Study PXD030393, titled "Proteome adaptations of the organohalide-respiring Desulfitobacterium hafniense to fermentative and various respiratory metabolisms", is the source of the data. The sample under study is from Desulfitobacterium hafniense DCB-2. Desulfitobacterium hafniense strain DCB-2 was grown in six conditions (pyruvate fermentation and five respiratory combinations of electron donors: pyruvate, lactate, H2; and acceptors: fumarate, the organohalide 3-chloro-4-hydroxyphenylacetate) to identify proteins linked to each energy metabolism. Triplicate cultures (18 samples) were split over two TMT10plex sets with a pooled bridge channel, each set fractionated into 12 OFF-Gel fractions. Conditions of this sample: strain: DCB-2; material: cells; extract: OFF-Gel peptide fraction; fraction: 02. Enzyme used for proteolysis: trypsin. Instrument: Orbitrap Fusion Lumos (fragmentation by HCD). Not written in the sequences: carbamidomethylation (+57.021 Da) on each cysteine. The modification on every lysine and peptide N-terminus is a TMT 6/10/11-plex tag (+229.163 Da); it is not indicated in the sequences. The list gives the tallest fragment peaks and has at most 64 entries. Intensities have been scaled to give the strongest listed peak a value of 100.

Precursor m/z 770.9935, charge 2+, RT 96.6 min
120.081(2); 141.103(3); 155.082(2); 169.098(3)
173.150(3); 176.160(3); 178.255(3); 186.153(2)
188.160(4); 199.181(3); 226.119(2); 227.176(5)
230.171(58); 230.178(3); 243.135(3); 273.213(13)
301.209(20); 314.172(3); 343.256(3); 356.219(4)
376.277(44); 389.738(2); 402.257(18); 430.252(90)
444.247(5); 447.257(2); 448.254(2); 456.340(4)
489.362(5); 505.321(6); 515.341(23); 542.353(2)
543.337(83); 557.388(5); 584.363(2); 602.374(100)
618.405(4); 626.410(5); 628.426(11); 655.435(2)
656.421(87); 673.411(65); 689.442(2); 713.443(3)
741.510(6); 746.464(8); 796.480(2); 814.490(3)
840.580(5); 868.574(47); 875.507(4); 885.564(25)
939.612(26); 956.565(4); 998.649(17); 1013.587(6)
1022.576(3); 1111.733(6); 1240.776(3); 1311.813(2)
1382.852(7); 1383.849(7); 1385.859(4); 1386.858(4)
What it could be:
1) AEIILVAPEK - 99%
Modifications: only the fixed ones | Chemical formula: C66[13C]8H127N13[15N]2O19 | Explained intensity: 85% | Precursor neutral mass: 1539.972 Da | Order taken from the database: L5-V6
Peak assignments: int. AP-CO = 141.103, int. AP = 169.098, int. II-CO = 199.181, int. II = 227.176, intact tag = 230.171, int. EI = 243.135, a1 = 273.213, b1 = 301.209, int. EII = 356.219, y1 = 376.277, a2 = 402.257, b2 = 430.252, y2 = 505.321, a3 = 515.341, b3 = 543.337, y3-H2O = 584.363, y3 = 602.374, a4 = 628.426, b4 = 656.421, y4 = 673.411, a6 = 840.580, b6 = 868.574, y6 = 885.564, b7 = 939.612, y7 = 998.649, y8 = 1111.733, y9 = 1240.776